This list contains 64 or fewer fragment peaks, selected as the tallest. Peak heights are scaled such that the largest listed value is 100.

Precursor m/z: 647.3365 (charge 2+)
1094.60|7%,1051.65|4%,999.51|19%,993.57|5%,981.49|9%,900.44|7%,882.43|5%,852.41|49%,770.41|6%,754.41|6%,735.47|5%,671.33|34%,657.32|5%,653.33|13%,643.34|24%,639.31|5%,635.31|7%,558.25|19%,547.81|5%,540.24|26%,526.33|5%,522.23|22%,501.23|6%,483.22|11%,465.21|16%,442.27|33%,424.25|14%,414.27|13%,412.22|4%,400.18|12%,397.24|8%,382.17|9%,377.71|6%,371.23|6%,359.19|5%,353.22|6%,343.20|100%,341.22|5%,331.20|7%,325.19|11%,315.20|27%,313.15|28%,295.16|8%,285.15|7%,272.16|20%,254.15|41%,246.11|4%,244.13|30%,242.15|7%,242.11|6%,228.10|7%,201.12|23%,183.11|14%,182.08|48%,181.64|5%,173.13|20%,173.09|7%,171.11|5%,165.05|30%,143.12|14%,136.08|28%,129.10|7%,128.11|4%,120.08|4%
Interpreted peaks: 343.20 (b4), 852.41 (y9), 182.08 (y1), 254.15 (b3-H2O), 442.27 (b5), 244.13 (internal-TAA), 136.08 (imm(Y)), 313.15 (internal-PSGA), 315.20 (a4), 201.12 (b2), 173.13 (a2), 272.16 (b3), 999.51 (b12), 143.12 (internal-AV-CO), 424.25 (b5-H2O), 183.11 (b2-H2O), 414.27 (a5), 400.18 (internal-PSGAS), 325.19 (b4-H2O), 981.49 (b12-H2O), 295.16 (y2), 173.09 (internal-TA), 242.15 (internal-AAV), 228.10 (internal-STG-H2O), 501.23 (internal-PSGAST), 754.41 (b9), 242.11 (internal-PSG), 171.11 (internal-AV), 359.19 (internal-STGI), 246.11 (internal-STG)
Interpretation: VTAAVPSGASTGIY
Confidence: very strong
Runners-up: none close
Mods: none
Molecular formula: C57H92N14O20
Precursor mass error: -2.2 ppm
Explained intensity: 65%
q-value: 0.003
Neutral mass: 1292.658 Da
Cleavage: one end was not made by the enzyme

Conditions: The sample originates from Arabidopsis thaliana. Experimental condition: genotype: DCS2 overexpression (YFP tag); treatment: immunoprecipitation bait DCS2 (YFP tag). enzyme=trypsin. Fragment spectra were generated by HCD and measured on Orbitrap Fusion.